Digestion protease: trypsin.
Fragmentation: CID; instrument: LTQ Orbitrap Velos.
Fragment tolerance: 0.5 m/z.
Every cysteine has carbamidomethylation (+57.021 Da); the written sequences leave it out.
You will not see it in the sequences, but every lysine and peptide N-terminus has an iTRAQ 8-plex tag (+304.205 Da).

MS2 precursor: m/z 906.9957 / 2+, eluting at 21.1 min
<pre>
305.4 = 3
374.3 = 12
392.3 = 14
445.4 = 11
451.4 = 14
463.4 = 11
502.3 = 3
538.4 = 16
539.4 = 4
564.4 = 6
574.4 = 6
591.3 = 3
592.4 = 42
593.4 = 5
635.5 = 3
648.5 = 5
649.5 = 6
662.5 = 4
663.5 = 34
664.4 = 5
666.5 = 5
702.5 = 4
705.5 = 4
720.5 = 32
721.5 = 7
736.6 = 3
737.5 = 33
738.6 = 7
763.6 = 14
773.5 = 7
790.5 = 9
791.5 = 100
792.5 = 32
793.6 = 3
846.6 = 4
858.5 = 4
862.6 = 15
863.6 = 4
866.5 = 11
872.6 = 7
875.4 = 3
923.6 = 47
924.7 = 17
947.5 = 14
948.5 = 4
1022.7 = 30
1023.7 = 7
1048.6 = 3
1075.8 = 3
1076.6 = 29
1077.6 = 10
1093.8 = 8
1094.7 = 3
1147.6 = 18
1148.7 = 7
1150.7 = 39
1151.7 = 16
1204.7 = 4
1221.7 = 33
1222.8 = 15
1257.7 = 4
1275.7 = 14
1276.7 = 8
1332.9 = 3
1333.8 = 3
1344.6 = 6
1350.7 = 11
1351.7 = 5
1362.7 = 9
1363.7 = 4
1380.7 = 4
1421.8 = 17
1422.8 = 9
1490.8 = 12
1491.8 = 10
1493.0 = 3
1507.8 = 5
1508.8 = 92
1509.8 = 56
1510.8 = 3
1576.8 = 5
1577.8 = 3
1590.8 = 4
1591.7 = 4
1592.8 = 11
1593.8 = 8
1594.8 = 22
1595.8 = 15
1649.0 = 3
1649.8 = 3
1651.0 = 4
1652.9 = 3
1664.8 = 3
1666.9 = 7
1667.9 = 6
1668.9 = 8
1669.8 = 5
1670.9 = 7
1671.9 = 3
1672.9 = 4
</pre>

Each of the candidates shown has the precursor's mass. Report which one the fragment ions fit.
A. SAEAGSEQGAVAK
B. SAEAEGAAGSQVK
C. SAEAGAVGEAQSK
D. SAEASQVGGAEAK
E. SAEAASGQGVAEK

It is C, SAEAGAVGEAQSK.

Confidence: 0.99
Fragment annotation: b1 (392.3); b2-18 (445.4); y1 (451.4); b2 (463.4); y2 (538.4); y2 iso1 (539.4); a3 (564.4); b3-18 (574.4); b3 (592.4); b3 iso1 (593.4); a4 (635.5); y3-18 (648.5); y3-17 (649.5); b4 (663.5); b4 iso1 (664.4); y3 (666.5); b5 (720.5); b5 iso1 (721.5); y4 (737.5); y4 iso1 (738.6); b6-18 (773.5); b6 (791.5); b6 iso1 (792.5); a7 (862.6); y5 (866.5); b7-18 (872.6); y6 (923.6); y6 iso1 (924.7); b8 (947.5); b8 iso1 (948.5); y7 (1022.7); y7 iso1 (1023.7); a9 (1048.6); b9 (1076.6); b9 iso1 (1077.6); y8 (1093.8); y8 iso1 (1094.7); b10 (1147.6); b10 iso1 (1148.7); y9 (1150.7); y9 iso1 (1151.7); y10-17 (1204.7); y10 (1221.7); y10 iso1 (1222.8); b11-18 (1257.7); b11 (1275.7); b11 iso1 (1276.7); y11 (1350.7); y11 iso1 (1351.7); b12 (1362.7); b12 iso1 (1363.7); y12 (1421.8); y12 iso1 (1422.8)